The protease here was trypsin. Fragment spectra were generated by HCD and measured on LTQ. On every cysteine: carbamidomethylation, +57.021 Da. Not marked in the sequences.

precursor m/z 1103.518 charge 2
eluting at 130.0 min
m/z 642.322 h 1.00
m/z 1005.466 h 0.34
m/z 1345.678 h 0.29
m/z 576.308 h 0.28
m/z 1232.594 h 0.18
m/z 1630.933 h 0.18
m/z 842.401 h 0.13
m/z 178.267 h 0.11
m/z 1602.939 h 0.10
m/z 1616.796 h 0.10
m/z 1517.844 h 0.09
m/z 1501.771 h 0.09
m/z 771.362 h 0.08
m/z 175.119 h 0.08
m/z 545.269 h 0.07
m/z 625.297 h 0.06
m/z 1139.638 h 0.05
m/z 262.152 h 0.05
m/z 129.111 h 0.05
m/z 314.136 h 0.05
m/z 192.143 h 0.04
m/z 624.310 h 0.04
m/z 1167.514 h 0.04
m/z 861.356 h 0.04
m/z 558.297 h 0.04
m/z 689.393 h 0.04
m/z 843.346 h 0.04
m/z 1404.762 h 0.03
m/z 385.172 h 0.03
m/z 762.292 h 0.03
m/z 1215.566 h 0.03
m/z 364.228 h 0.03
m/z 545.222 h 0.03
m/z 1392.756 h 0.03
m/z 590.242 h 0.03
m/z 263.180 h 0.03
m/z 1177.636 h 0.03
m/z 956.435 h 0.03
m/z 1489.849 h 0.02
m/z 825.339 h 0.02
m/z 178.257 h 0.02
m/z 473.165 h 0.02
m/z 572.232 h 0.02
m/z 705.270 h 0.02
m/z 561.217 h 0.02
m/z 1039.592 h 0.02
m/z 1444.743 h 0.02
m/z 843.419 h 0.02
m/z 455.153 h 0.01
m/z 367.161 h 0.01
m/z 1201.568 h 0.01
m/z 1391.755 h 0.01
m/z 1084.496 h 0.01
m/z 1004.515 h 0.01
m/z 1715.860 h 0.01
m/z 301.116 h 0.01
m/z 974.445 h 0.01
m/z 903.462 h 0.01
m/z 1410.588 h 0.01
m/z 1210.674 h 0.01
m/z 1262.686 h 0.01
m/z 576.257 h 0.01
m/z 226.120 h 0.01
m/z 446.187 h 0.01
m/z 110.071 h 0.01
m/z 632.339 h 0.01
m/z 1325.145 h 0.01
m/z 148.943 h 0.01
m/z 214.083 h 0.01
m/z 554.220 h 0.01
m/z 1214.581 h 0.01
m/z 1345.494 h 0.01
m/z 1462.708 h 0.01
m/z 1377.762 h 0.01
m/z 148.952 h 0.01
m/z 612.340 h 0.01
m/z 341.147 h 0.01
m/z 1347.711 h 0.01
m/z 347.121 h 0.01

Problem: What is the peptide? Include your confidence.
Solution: GSSSGDVDGVLQVYAEPPGESR (prob. 0.99)

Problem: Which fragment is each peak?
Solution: y1 (175.119) | b3-H2O (214.083) | y2 (262.152) | b4-H2O (301.116) | internal SSGD (347.121) | b6-H2O (473.165) | y5 (545.269) | b7-H2O (572.232) | b7 (590.242) | y6-H2O (624.310) | y6-NH3 (625.297) | y6 (642.322) | b8 (705.270) | b9 (762.292) | y7 (771.362) | y8 (842.401) | b10-H2O (843.346) | b10 (861.356) | b11-H2O (956.435) | b11 (974.445) | y9 (1005.466) | b12-H2O (1084.496) | b13 (1201.568) | y11-H2O (1214.581) | y11-NH3 (1215.566) | y11 (1232.594) | y12 (1345.678) | y13 (1444.743) | y14 (1501.771) | y15 (1616.796) | y16 (1715.860)

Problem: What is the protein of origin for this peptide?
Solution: 3-hydroxyisobutyryl-CoA hydrolase (RHE_CH00571, Q2KCP7), residues 203 to 224.